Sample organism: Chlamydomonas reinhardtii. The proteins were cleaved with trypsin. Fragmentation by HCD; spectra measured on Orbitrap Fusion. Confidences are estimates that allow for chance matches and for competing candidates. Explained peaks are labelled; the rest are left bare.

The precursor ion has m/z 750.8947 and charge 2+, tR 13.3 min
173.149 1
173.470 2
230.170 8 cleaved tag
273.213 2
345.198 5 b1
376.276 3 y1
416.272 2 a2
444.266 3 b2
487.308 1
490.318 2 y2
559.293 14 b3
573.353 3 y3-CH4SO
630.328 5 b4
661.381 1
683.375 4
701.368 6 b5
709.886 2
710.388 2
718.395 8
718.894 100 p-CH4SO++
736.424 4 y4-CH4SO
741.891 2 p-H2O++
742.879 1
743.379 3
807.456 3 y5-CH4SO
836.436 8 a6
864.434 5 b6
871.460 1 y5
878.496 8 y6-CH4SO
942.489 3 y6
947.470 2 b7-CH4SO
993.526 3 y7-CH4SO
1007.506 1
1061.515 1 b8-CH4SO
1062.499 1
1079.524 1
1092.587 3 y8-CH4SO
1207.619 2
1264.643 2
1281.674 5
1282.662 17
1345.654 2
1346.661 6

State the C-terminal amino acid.
Lysine (K).

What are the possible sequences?
(+229.16)-DVDAAYM(+15.99)NK(+229.16), high, 99%

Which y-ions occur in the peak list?
y1, y2, y5 and y6.